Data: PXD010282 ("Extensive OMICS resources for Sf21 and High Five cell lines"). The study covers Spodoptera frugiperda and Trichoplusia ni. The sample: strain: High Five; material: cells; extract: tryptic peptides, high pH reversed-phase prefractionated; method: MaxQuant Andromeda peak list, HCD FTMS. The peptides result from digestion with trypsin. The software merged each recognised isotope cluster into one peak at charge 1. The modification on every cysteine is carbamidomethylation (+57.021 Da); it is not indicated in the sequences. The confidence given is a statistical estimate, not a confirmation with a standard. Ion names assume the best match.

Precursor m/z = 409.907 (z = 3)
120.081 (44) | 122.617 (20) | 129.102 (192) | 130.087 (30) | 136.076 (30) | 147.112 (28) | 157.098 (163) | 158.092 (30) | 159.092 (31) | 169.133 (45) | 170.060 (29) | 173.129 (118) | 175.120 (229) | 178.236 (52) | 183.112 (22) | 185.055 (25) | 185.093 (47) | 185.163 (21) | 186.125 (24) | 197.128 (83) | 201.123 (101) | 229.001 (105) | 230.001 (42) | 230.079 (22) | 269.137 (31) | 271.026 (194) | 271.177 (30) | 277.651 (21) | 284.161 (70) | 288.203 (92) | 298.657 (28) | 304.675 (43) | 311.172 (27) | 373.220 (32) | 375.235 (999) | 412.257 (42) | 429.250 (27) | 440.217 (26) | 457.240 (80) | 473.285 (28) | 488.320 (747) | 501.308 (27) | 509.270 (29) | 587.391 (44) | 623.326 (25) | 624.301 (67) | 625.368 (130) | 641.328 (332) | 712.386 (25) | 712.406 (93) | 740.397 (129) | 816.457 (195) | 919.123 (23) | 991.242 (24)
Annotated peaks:
175.12  y1+ +R
288.20  y2+ +L
488.32  y4+ +TV
587.39  y5+ +V
641.33  b6+
740.40  b7+ +V
158.09  y1-NH3+
271.18  y2-NH3+
624.30  b6-NH3+
712.41  a7+
Top candidate: KPETGQVTVLR
ID confidence: 0.90
Also possible: nothing close
Modifications: none | Formula: C53H94N16O17 | Calculated mass: 1226.6983 Da | Explained intensity: 35% | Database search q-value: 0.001 | Measured neutral mass: 1226.699 Da | Residues the ladder does not order: K1-Q6, T8-V9